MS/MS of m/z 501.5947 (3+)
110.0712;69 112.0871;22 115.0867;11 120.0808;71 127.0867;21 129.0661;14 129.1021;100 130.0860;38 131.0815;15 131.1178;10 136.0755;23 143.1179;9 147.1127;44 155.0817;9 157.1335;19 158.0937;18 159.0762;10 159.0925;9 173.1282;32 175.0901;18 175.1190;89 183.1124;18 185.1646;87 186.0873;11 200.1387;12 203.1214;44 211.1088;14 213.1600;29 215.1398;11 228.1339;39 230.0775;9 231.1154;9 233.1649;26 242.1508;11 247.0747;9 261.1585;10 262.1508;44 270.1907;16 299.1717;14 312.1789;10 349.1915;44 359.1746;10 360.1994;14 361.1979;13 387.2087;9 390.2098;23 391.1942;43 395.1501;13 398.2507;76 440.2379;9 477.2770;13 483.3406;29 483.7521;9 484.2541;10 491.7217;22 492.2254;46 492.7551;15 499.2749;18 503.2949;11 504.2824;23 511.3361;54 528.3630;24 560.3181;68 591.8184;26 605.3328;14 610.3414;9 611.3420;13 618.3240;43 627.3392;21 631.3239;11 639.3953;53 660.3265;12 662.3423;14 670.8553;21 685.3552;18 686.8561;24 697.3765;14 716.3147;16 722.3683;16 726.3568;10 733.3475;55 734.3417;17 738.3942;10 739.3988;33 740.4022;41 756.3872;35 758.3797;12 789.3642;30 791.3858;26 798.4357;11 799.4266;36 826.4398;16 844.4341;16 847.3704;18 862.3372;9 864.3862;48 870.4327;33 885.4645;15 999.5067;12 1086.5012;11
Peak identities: 175.1190 y1 +R | 262.1508 y2 +S | 391.1942 y3 +E | 504.2824 y4 +L | 618.3240 y5 +N | 733.3475 y6 +D | 864.3862 y7 +M | 270.1907 b2 +RL | 398.2507 b3 +Q | 511.3361 b4 +L | 639.3953 b5 +Q | 885.4645 b7 +MD | 999.5067 b8 +N | 158.0937 y1-NH3 | 716.3147 y6-NH3 | 847.3704 y7-NH3 | 127.0867 b2-NH3++ | 483.3406 a4 | 112.0871 R-NH3 immonium
Top candidate: RLQLQMDNLESR [very high, 99%]
Modified residues: none | Calculated mass: 1501.7671 Da | Bond coverage: 10 of 11 | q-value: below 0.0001 | Observed mass: 1501.762 Da | Residues whose order the peaks leave open: R1-L2

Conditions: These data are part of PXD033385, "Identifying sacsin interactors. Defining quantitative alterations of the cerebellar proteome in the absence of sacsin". Species listed for the study: Homo sapiens and Mus musculus. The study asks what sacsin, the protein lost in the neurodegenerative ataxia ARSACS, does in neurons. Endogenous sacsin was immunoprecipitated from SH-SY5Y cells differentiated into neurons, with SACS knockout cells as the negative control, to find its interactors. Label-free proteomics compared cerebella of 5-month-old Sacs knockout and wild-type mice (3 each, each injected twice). Sample conditions: strain: C57BL/6; material: cerebellum; genotype: wild type; extract: whole tissue lysate (8 M urea); method: Orbitrap Exploris 480. Digestion: trypsin. Fragmentation method: HCD.